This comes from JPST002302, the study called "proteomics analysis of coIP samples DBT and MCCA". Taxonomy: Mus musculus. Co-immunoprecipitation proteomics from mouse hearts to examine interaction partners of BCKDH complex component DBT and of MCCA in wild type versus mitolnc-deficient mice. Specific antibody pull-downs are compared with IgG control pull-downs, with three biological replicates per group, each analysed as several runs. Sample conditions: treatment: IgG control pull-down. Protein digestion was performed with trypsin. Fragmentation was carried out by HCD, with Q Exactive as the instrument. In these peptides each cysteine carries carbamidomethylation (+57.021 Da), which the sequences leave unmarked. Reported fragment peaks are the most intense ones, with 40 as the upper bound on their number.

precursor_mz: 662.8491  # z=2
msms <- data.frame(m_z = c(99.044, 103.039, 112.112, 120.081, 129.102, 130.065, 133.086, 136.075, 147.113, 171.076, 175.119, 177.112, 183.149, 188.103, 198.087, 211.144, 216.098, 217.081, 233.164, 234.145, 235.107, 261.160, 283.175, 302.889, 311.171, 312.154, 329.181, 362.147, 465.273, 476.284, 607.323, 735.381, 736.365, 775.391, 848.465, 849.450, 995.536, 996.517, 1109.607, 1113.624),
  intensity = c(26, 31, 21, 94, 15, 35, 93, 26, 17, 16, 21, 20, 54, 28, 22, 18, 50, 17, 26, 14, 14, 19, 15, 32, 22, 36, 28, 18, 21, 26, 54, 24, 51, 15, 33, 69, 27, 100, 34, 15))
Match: NTLFLQ(+0.98)MTSLR
Probability: 0.99
Next best: -
Modifications: deamidation on Q6; Mass error: -1.5 ppm; Precursor neutral mass: 1323.684 Da
Ions assigned:
Imm-F 120.081
y1 175.119
a2 188.103
b2-H2O 198.087
b2 216.098
int LF-CO 233.164
int LF 261.160
b3-H2O 311.171
b3-NH3 312.154
b3 329.181
y4 476.284
y5 607.323
y6 736.365
y7 849.450
y8 996.517
y9 1109.607